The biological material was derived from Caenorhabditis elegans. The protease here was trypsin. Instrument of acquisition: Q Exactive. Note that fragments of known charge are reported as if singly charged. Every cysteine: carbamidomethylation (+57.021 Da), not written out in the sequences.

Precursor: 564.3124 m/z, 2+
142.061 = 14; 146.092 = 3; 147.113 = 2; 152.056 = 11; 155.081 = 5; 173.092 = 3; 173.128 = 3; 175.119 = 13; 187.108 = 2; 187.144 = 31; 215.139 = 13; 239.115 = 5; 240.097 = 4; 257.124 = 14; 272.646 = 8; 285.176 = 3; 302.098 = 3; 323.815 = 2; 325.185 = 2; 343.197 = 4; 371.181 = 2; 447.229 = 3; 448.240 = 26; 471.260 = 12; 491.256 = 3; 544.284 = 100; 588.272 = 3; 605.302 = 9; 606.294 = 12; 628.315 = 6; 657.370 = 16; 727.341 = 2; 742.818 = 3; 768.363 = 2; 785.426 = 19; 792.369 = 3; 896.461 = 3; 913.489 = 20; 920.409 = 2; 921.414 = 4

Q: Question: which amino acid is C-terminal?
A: Arginine, symbol R.

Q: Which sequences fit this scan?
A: TLQQIPGQSR
How sure: 0.99

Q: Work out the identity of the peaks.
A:
155.08: PG internal
175.12: y1
187.14: a2
215.14: b2
257.12: QQ internal
272.65: y5(2+)
325.19: b3-18
343.20: b3
447.23: y4
448.24: y8-18(2+)
471.26: b4
544.28: y5
657.37: y6
785.43: y7
896.46: y8-17
913.49: y8

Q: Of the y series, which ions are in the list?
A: y1, y4, y5, y6, y7 and y8.

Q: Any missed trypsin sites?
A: There are none.

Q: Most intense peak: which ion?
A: You are looking at y5 at m/z 544.284, which corresponds to the last 5 residues (PGQSR), charge 1+.